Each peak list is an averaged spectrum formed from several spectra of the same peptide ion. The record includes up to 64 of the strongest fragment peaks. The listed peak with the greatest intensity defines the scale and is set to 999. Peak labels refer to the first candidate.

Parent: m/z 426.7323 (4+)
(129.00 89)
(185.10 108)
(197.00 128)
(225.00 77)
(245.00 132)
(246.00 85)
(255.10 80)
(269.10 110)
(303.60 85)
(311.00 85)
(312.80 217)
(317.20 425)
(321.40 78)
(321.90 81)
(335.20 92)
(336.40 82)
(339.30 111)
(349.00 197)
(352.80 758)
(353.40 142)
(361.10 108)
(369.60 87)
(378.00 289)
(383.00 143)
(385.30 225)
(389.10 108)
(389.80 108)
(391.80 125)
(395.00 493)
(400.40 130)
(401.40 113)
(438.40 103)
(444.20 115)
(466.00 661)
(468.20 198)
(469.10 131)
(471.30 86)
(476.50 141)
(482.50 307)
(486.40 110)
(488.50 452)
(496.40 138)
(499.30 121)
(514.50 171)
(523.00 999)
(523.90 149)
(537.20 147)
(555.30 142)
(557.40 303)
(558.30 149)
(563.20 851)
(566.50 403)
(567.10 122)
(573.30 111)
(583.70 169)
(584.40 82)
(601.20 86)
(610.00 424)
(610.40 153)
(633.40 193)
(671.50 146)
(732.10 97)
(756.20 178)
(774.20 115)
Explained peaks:
496.40	y4+
633.40	y5+ +H
317.20	y5++
352.80	y6++ +A
466.00	y8++ +IL
523.00	y9++ +N
566.50	y10++ +S
610.00	y11++ +S
732.10	y13++ +DE
488.50	y13+++
573.30	b5+
774.20	b7+ +SN
225.00	b2-NH3+
468.20	b4-H2O+
Sequences that fit:
1) QIDESSNILAHHLVK (99%)
Modified residues: none | Molecular formula: C74H122N22O24 | Bond coverage: 8 of 14 | Order taken from the database: Q1-I2, D3-E4, H12-K15

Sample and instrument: The sample was sourced from Schizosaccharomyces pombe. MS2 fragmentation method: CID. Fragment tolerance: 0.5 m/z.